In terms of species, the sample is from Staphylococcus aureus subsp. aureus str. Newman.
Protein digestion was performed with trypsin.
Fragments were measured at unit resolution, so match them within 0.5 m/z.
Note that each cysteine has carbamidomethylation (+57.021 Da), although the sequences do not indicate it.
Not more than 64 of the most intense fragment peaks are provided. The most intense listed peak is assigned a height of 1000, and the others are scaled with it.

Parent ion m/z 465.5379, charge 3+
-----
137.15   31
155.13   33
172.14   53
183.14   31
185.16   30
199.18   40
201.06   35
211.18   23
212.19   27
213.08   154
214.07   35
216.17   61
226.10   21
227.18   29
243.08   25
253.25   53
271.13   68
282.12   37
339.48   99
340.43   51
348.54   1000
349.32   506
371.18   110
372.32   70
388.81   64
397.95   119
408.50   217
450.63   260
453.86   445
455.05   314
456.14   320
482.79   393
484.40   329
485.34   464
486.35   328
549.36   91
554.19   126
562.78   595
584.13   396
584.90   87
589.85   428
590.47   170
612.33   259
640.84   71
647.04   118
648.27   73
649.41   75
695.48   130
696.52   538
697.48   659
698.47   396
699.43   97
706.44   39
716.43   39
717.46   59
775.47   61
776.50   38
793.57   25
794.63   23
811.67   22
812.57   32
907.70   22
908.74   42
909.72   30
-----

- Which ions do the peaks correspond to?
  185.16	y1 +R[+10.0083]
388.81	y6++
482.79	y8++ +GM
562.78	y9++ +C
612.33	y10++ +V
408.50	y10+++
172.14	b2 +GN
271.13	b3 +V
155.13	b2-NH3
243.08	a3
554.19	y9-NH3++ or y9-H2O++

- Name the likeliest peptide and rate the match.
  GNVCGMMPHPER[+10.0083]
Confidence in the match: secure, 98%
Other candidates: none

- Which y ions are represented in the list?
  y1, y6, y8, y9 and y10.

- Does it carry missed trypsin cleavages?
  No missed sites.

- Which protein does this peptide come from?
  Phosphoribosylformylglycinamidine synthase subunit PurQ (purQ, P65904), residues 185 to 196.